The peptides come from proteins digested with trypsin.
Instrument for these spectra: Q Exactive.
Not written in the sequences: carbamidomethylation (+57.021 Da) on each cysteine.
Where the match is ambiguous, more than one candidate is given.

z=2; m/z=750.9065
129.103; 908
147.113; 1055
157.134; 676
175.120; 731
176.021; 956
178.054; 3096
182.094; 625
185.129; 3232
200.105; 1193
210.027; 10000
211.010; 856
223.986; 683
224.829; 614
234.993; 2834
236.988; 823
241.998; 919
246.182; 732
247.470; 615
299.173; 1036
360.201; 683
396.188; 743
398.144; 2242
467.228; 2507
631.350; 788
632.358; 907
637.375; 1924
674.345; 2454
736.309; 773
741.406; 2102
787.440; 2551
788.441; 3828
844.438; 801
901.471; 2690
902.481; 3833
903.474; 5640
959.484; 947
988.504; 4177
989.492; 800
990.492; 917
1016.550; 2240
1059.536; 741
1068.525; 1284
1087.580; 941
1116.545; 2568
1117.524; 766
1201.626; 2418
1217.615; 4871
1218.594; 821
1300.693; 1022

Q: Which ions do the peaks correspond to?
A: [(175.120, "y1 +R"), (674.345, "y6"), (787.440, "y7 +I"), (844.438, "y8 +G"), (901.471, "y9 +G"), (988.504, "y10 +S"), (1059.536, "y11 +A"), (1116.545, "y12 +G"), (1217.615, "y13 +T"), (185.129, "b2 +AL"), (157.134, "a2")]

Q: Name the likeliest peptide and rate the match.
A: ALVTGASGGIGEEIAR 99%

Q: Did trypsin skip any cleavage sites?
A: No missed sites.

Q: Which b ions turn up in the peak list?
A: b2.

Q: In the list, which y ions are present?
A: y1, y6, y7, y8, y9, y10, y11, y12 and y13.

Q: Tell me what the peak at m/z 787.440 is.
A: The peak at m/z 787.440 is y7: the last 7 residues (IGEEIAR), charge 1+.